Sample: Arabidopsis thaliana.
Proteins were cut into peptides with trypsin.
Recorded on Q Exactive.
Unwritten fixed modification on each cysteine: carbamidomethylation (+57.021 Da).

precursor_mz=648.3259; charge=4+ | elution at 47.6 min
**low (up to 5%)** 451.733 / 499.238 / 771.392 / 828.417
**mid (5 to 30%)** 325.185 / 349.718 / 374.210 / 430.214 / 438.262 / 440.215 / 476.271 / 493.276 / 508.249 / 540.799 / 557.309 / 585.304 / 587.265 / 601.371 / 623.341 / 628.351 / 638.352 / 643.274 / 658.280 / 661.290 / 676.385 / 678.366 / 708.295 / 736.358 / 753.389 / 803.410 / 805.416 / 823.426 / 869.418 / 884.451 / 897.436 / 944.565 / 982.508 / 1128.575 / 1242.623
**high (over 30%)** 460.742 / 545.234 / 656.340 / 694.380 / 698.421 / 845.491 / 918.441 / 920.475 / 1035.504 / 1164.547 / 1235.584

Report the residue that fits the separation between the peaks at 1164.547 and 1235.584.
With a residue mass of 71.037, alanine (A) matches the gap of 71.037.

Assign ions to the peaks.
374.210: b3, 430.214: internal PGGAF, 440.215: internal DPLN, 451.733: y8-H2O(2+), 460.742: y8(2+), 476.271: y4, 545.234: internal PGGAFD, 557.309: a6, 585.304: b6, 623.341: y5, 628.351: a7, 638.352: internal PLNLAE, 656.340: b7, 661.290: internal PEAFSE, 694.380: y6, 803.410: b8, 805.416: y7-H2O, 823.426: y7, 828.417: y15-NH3(2+), 918.441: b9, 920.475: y8, 1035.504: y9, 1128.575: b11, 1164.547: y10, 1235.584: y11, 1242.623: b12

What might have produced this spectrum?
  PLYPGGAFDPLNLAEDPEAFSELK - 99%